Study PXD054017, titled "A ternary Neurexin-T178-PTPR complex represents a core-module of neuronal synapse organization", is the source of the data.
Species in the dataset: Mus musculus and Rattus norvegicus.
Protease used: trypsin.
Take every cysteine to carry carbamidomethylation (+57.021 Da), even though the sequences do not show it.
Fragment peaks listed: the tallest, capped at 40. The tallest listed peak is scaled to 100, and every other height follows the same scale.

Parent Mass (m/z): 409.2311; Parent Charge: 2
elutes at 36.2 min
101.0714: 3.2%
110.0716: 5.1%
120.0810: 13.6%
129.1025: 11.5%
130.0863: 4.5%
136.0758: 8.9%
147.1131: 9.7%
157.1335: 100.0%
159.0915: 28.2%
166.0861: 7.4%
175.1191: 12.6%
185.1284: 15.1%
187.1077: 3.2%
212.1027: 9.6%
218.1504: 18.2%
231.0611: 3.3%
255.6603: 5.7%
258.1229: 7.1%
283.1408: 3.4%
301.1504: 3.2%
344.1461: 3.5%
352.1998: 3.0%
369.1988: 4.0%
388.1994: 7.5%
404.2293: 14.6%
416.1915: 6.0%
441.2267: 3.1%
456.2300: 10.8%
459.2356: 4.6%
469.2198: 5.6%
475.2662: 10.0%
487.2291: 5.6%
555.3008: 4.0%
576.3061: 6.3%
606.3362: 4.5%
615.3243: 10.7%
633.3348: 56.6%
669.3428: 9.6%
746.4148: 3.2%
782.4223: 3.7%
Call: ALGTAWAK
Conf.: firm, 99%
PTMs: none
Elemental formula: C38H60N10O10
Calculated monoisotopic mass: 816.4494 Da
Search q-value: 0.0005
Observed mass: 816.448 Da
Order not fixed by the main ion series: G3-T4
Fragment annotation: 129.1025 (y1-H2O), 130.0863 (y1-NH3), 147.1131 (y1), 157.1335 (a2), 159.0915 (imm W), 185.1284 (b2), 218.1504 (y2), 258.1229 (internal AW), 404.2293 (y3), 416.1915 (internal GTAW), 475.2662 (y4), 615.3243 (y6-H2O), 633.3348 (y6), 746.4148 (y7)